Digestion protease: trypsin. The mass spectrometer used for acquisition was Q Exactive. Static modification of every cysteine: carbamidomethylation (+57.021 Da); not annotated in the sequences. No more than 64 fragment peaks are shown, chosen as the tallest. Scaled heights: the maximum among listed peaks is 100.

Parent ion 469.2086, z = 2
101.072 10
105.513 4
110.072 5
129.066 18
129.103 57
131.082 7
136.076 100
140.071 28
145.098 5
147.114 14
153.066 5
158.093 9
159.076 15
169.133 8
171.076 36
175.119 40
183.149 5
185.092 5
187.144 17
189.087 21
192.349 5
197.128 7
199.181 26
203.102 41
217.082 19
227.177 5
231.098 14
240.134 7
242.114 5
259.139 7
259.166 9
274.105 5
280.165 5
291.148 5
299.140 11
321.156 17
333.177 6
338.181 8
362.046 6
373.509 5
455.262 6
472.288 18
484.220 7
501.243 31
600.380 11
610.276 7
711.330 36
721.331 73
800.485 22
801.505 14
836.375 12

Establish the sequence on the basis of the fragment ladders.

Since the precursor at m/z 469.2086 has charge 2+, its neutral mass is 936.403 Da.

Take water plus a proton (19.018) as the start and read the y series from the C-terminus:
y1 175.119: +156.101 = R
y2 338.181: +163.062 = Y
y3 501.243: +163.062 = Y
y5 721.331: +220.088 = possibly G + Y
What remains between the final y ion and the whole peptide (MH+)? 216.08 = possibly D + T, or E + S

b series (read from the N-terminus; start 1.007, a proton):
b2 217.082: +216.075 = possibly D + T, or E + S
b3 274.105: +57.023 = G

From b 274.105, y 501.243 and the neutral mass: 163.07 = Y

That gives [gap 216.075]GYYYR; these steps do not settle the rest.

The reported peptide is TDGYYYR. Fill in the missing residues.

TD weighs 216.075, for the gap of 216.075.
Calculated mass 936.398 Da; observed 936.403 Da.

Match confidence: good
Identified fragments: 136.08: imm Y, 158.09: y1-NH3, 175.12: y1, 189.09: a2, 217.08: b2, 274.11: b3, 321.16: y2-NH3, 338.18: y2, 484.22: y3-NH3, 501.24: y3, 721.33: y5